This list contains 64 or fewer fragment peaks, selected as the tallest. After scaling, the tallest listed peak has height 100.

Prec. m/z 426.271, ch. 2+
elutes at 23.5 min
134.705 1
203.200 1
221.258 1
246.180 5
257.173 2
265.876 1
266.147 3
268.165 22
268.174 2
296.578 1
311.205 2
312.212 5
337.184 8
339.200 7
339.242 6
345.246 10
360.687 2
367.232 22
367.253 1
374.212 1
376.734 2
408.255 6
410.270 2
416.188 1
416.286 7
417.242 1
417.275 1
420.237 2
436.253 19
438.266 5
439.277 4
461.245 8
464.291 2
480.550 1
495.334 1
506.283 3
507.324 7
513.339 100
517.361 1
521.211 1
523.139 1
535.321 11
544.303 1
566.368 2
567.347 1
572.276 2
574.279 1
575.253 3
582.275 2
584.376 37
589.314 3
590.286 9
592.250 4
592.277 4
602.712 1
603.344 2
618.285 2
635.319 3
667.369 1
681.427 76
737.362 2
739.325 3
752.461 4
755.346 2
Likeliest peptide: VAPAPAVVK
Est. probability: 99%
Mods: none | Formula: C40H70N10O10 | Bonds covered: 7 of 8 | Source protein: Large ribosomal subunit protein eL8 (RPL7A, P62424) | Protein positions: 12-20 | Precursor neutral mass: 850.527 Da | Order not fixed by the main ion series: V8-K9
Labelled peaks:
246.180 y2
257.173 y5^2
266.147 internal-PAP
268.165 b3
311.205 a4
337.184 internal-APAP
339.200 b4
345.246 y3
367.232 internal-PAVV
376.734 y8^2
416.286 y4
436.253 b5
513.339 y5
535.321 internal-PAPAVV
567.347 y6-NH3
584.376 y6
681.427 y7
752.461 y8

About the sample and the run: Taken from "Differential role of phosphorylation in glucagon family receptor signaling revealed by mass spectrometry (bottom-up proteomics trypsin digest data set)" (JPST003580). The sample was taken from Homo sapiens. Experimental condition: strain: FreeStyle 293-F; material: cells; treatment: GIP (1-42); dose: 1 µM; time: 10 min. Cleavage enzyme: trypsin.